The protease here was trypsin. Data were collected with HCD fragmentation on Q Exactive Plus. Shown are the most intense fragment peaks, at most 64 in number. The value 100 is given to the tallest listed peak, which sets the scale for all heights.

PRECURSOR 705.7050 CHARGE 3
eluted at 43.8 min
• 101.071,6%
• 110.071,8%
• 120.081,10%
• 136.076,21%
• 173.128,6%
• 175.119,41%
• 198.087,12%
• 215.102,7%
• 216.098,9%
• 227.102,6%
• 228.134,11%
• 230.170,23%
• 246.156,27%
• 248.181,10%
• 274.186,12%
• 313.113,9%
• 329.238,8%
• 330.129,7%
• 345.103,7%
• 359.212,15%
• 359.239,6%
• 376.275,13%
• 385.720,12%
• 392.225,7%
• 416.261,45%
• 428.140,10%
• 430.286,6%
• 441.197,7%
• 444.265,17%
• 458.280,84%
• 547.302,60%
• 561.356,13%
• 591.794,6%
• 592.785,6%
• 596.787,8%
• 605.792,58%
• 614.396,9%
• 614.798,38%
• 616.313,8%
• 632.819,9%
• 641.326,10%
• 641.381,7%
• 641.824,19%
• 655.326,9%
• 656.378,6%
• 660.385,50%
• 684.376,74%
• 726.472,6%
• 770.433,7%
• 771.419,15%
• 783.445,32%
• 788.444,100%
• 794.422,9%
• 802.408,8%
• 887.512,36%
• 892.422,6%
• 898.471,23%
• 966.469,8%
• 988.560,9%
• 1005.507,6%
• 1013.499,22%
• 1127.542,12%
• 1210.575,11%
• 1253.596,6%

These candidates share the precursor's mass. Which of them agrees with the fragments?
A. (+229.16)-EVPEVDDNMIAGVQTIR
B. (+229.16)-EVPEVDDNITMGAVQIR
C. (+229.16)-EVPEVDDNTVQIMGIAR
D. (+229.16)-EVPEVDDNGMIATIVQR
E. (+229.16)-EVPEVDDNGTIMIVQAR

Candidate C. The matched b and y ions number 9 for A, 10 for B, 16 for C, 9 for D and 10 for E.

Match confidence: 99%
Peak assignments:
m/z 175.119: y1
m/z 246.156: y2
m/z 359.239: y3
m/z 416.261: y4
m/z 547.302: y5
m/z 660.385: y6
m/z 788.444: y7
m/z 887.512: y8
m/z 988.560: y9
m/z 359.212: b1
m/z 458.280: b2
m/z 684.376: b4
m/z 783.445: b5
m/z 898.471: b6
m/z 1013.499: b7
m/z 1127.542: b8
m/z 771.419: y7-NH3
m/z 1210.575: b9-H2O
m/z 430.286: a2
m/z 656.378: a4
m/z 198.087: internal-NT-H2O
m/z 215.102: internal-VD
m/z 216.098: internal-NT
m/z 227.102: internal-PE
m/z 228.134: internal-VQ
m/z 330.129: internal-VDD
m/z 345.103: internal-DDN
m/z 441.197: internal-PEVD
m/z 101.071: immonium Q
m/z 230.170: tag ion
Probable co-eluting peptide: (+229.16)-VDGDEFLVMR [z=2] - b2 444.265, b4 616.313, y6 794.422, b6 892.422, y8 966.469, b7 1005.507